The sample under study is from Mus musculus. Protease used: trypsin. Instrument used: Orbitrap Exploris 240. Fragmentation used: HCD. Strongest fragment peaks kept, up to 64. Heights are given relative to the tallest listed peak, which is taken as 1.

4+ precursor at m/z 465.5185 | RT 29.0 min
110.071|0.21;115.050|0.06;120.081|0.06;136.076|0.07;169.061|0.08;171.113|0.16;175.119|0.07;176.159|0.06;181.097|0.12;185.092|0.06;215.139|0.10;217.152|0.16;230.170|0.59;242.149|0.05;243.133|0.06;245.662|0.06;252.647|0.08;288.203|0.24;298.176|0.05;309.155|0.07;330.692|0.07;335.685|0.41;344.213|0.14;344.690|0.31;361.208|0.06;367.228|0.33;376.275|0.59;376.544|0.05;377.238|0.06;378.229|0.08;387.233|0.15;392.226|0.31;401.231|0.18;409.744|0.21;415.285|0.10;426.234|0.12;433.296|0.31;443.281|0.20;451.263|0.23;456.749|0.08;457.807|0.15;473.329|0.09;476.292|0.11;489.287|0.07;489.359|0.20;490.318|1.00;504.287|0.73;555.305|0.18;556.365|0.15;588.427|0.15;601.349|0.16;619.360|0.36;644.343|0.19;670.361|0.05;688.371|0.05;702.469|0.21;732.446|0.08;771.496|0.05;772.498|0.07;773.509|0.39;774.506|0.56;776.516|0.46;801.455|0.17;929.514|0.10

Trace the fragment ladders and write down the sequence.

The precursor m/z of 465.5185 at charge 4+ translates to a neutral mass of 1858.045 Da.

y series, read from the C-terminus, starting from water plus a proton (19.018):
y1 376.275: +357.257 = K(+229.16)
y2 433.296: +57.021 = G
y3 490.318: +57.022 = G
y4 619.360: +129.042 = E
y5 732.446: +113.086 = L/I
Difference between MH+ and the last y ion: 1126.61 = unidentified residues

From a start of one proton (1.007), the b ions read from the N-terminal end:
b1 367.228: +366.221 = H with the terminal +229.16
b2 504.287: +137.059 = H
b4 688.371: +184.084 = a gap (could be P + S, in either order)
b5 801.455: +113.084 = L/I
b6 929.514: +128.059 = Q

The complement of y 732.446 lies 198.10 from b 929.514: a gap (could be P + T, in either order)

Reading, N- to C-terminus: [TMT6plex]-HH(184.084 Da)LQ(198.10 Da)LEGGK[TMT6plex] (unresolved stretches are given as masses). Mass does not tell L from I, so L stands for either.

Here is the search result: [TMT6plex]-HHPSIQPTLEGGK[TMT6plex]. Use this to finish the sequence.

184.084: PS, 184.085 by calculation
198.10: PT, 198.100 by calculation
The whole peptide comes to 1858.047 Da, against 1858.045 measured.

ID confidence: 0.99
Peak identities:
m/z 110.071: immonium H
m/z 115.050: internal GG
m/z 185.092: internal PS
m/z 215.139: internal TL
m/z 217.152: y(2)++
m/z 230.170: cleaved tag
m/z 242.149: internal IQ
m/z 243.133: internal LE
m/z 245.662: y(3)++
m/z 252.647: b(2)++
m/z 298.176: internal PSI
m/z 335.685: b(4)-H2O++
m/z 344.690: b(4)++
m/z 367.228: b(1)
m/z 376.275: y(1)
m/z 376.544: b(8)+++
m/z 392.226: b(5)-H2O++
m/z 401.231: b(5)++
m/z 415.285: y(2)-H2O
m/z 426.234: internal PSIQ
m/z 433.296: y(2)
m/z 456.749: b(6)-NH3++
m/z 476.292: a(2)
m/z 490.318: y(3)
m/z 504.287: b(2)
m/z 555.305: b(8)-H2O++
m/z 601.349: y(4)-H2O
m/z 619.360: y(4)
m/z 670.361: b(4)-H2O
m/z 688.371: b(4)
m/z 732.446: y(5)
m/z 801.455: b(5)
m/z 929.514: b(6)